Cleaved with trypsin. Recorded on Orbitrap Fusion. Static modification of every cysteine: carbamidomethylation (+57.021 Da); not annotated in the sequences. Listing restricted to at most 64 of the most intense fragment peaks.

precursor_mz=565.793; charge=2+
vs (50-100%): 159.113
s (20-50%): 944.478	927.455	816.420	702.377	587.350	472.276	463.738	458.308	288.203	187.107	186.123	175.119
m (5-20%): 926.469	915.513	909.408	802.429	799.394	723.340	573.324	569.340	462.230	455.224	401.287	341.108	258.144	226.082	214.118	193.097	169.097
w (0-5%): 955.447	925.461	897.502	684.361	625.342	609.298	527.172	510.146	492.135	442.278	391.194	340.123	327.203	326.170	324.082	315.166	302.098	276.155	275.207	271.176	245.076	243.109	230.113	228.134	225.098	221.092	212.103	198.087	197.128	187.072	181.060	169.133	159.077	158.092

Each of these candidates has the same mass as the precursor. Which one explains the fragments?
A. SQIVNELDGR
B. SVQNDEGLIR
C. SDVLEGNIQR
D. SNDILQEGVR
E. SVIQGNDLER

B. Matched b and y ions per candidate: 1 for A, 10 for B, 1 for C, 1 for D and 3 for E.

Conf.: 99%
Peaks accounted for:
| m/z | ion |
|---|---|
| 175.119 | y1 |
| 288.203 | y2 |
| 401.287 | y3 |
| 458.308 | y4 |
| 587.350 | y5 |
| 702.377 | y6 |
| 816.420 | y7 |
| 944.478 | y8 |
| 187.107 | b2 |
| 315.166 | b3 |
| 158.092 | y1-NH3 |
| 271.176 | y2-NH3 |
| 569.340 | y5-H2O |
| 684.361 | y6-H2O |
| 799.394 | y7-NH3 |
| 926.469 | y8-H2O |
| 927.455 | y8-NH3 |
| 463.738 | y8-H2O 2+ |
| 169.097 | b2-H2O |
| 159.113 | a2 |
| 159.077 | int EG-CO |
| 187.072 | int EG |
| 228.134 | int VQ |
| 243.109 | int QN |
| 245.076 | int DE |
| 302.098 | int DEG |
Probable co-eluting peptide: NVLTQTPVEK/2 at m/z 564.82, with b2 214.118, y2 276.155, b3 327.203, y4 472.276, y5 573.324, y7 802.429, y8 915.513